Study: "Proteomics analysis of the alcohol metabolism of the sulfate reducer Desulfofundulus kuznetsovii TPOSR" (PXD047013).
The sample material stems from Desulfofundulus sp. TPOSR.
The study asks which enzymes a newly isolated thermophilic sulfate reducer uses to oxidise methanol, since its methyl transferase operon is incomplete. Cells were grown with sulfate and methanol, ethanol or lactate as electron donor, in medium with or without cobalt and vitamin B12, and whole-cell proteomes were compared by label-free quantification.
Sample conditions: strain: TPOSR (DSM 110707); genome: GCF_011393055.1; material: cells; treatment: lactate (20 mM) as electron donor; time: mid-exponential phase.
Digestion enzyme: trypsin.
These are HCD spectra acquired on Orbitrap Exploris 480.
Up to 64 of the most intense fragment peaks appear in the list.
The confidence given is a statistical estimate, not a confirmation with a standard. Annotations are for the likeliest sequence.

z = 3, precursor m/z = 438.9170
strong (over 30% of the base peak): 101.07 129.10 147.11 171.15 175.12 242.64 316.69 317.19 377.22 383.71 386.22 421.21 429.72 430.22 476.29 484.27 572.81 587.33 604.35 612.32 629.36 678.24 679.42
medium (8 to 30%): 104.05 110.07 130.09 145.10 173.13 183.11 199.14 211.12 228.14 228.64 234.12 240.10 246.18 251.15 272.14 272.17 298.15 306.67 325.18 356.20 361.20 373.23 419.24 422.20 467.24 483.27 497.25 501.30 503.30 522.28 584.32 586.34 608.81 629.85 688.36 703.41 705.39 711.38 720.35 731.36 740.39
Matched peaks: 147.11 -> y1 +K; 246.18 -> y2 +V; 377.22 -> y3 +M; 476.29 -> y4 +V; 604.35 -> y5 +Q; 703.41 -> y6 +V; 356.20 -> b3 +ARQ; 484.27 -> b4 +Q; 242.64 -> b4^2; 612.32 -> b5 +Q; 306.67 -> b5^2; 711.38 -> b6 +V; 129.10 -> y1-H2O; 130.09 -> y1-NH3; 587.33 -> y5-NH3; 211.12 -> b2-NH3; 467.24 -> b4-NH3; 234.12 -> b4-NH3^2; 298.15 -> b5-NH3^2; 584.32 -> a5; 101.07 -> Imm-Q; 104.05 -> Imm-M
Hits:
1. ARQQQVQVMVK 99%
Modified residues: none
Molecular formula: C55H99N19O16S
Monoisotopic mass: 1313.7238 Da
Bonds covered: 8 of 10
Precursor neutral mass: 1313.729 Da